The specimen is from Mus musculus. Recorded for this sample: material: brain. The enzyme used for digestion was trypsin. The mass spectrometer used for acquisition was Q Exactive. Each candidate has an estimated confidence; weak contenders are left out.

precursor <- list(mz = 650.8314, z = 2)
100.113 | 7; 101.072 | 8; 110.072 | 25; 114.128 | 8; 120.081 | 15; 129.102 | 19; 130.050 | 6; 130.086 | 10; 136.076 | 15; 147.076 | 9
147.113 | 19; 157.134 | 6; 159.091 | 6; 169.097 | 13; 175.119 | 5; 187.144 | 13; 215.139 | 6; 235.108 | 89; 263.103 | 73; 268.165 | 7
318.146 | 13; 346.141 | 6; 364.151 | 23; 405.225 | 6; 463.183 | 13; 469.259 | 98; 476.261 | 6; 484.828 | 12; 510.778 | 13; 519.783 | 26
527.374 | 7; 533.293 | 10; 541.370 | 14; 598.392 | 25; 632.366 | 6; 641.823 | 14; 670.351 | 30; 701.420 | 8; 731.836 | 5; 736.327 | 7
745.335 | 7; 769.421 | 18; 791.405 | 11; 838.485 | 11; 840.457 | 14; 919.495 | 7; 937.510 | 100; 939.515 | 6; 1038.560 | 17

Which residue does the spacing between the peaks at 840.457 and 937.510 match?
For a gap of 97.053, the match is proline (P), with residue mass 97.053.

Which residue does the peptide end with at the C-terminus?
Lysine (K)

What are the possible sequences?
DFTPAVHASLDK [99%]

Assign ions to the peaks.
110.072 -> H immonium, 120.081 -> F immonium, 129.102 -> y(1)-H2O, 130.086 -> y(1)-NH3, 147.113 -> y(1), 169.097 -> int(PA), 235.108 -> a(2), 263.103 -> b(2), 268.165 -> int(PAV), 346.141 -> b(3)-H2O, 364.151 -> b(3), 405.225 -> int(PAVH), 469.259 -> y(9)²⁺, 476.261 -> int(PAVHA), 510.778 -> y(10)-H2O²⁺, 519.783 -> y(10)²⁺, 533.293 -> y(5), 641.823 -> p-H2O²⁺, 670.351 -> y(6), 769.421 -> y(7), 840.457 -> y(8), 919.495 -> y(9)-H2O, 937.510 -> y(9), 1038.560 -> y(10)

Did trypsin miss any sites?
Count: 0.

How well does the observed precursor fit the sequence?
Calculated m/z: 650.8302; error: +1.8 ppm.